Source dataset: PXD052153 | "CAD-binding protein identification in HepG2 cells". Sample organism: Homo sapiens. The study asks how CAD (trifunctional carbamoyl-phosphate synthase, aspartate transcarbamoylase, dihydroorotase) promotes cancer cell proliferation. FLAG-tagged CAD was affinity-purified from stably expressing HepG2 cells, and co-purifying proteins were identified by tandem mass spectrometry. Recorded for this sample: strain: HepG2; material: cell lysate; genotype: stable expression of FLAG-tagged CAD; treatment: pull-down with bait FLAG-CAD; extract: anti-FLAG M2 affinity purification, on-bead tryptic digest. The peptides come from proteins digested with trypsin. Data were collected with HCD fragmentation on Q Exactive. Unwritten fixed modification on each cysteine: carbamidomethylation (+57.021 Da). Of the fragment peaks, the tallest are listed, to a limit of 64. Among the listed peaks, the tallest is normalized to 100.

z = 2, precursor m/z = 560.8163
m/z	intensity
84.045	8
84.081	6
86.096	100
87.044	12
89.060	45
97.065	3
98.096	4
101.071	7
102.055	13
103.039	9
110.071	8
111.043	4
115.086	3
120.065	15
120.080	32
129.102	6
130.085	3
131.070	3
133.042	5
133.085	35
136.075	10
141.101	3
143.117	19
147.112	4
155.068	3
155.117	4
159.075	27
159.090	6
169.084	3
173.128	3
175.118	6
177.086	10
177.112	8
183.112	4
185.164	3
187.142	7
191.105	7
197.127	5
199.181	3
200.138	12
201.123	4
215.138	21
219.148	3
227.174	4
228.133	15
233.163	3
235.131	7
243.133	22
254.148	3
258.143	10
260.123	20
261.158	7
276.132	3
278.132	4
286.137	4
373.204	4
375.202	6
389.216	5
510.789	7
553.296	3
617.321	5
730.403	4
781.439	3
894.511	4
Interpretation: LEVQFIITGT
P(correct): 99%
Mods: none
Formula: C52H85N11O16
Error: +0.4 ppm
Bonds covered: 6 of 9
Protein: Protein arginine N-methyltransferase 5 (PRMT5, O14744)
Species: Homo sapiens
Precursor neutral mass: 1119.618 Da
Peptide ends: one end was not made by the enzyme
Order taken from the database: L1-E2, V3-F5
Matched peaks: 84.045 = imm E-H2O; 86.096 = imm L/I; 101.071 = imm Q; 102.055 = y(1)-H2O; 120.065 = y(1); 120.080 = imm F; 159.075 = y(2)-H2O; 177.086 = y(2); 199.181 = internal II-CO; 200.138 = internal VQ-CO; 215.138 = a(2); 227.174 = internal II; 228.133 = internal VQ; 233.163 = internal FI-CO; 243.133 = b(2); 260.123 = y(3)-H2O; 261.158 = internal FI; 276.132 = internal QF; 278.132 = y(3); 373.204 = y(4)-H2O; 375.202 = internal VQF; 389.216 = internal QFI; 617.321 = b(5); 730.403 = b(6)